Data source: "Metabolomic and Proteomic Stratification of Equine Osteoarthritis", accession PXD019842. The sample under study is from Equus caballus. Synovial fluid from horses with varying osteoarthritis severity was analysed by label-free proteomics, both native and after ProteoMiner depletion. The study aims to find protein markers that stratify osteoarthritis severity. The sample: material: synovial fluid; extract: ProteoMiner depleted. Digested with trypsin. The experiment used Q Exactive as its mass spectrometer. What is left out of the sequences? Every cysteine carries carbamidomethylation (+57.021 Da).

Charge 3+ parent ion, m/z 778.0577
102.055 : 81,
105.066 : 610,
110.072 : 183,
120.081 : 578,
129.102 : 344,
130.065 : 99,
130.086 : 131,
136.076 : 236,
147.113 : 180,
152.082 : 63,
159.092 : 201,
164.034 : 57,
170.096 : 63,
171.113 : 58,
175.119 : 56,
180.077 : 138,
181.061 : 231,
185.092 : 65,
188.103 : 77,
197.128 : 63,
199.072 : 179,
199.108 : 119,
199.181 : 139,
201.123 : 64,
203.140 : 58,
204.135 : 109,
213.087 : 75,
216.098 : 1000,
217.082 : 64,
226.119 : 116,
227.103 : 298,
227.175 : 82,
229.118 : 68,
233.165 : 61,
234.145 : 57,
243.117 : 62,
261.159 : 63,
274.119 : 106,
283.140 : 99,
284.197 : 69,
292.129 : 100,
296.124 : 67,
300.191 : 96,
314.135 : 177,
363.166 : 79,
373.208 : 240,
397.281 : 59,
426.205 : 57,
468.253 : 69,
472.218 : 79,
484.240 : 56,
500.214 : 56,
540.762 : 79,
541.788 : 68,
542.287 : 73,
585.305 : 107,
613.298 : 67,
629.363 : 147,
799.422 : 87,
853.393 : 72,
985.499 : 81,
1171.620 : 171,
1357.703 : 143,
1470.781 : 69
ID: SQFPESWLWGIEELKEPEK
Posterior probability: 0.90
Not ruled out: none
Modifications: none; Molecular formula: C109H158N24O33; Calculated monoisotopic mass: 2331.1423 Da; Backbone bonds with an ion: 7 of 18; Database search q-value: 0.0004; Protein: Complement C3 (C3, F7BTW7); Species: Equus caballus; Measured neutral mass: 2331.151 Da; Order not fixed by the main ion series: S1-Q2, P4-W7, G10-E16, P17-E18
Assigned peaks: y1 +K at 147.113 | y3 +PE at 373.208 | y10 at 1171.620 | y11 +W at 1357.703 | y12 +L at 1470.781 | y16²⁺ at 985.499 | b2 +SQ at 216.098 | b3 +F at 363.166 | y1-H2O at 129.102 | y1-NH3 at 130.086 | y4-H2O at 484.240 | y4-NH3²⁺ at 243.117 | b2-NH3 at 199.072 | a2 at 188.103 | internal PES-H2O at 296.124 | internal PES at 314.135 | internal PESW at 500.214 | internal PESWL at 613.298 | imm. E at 102.055 | imm. F at 120.081 | imm. W at 159.092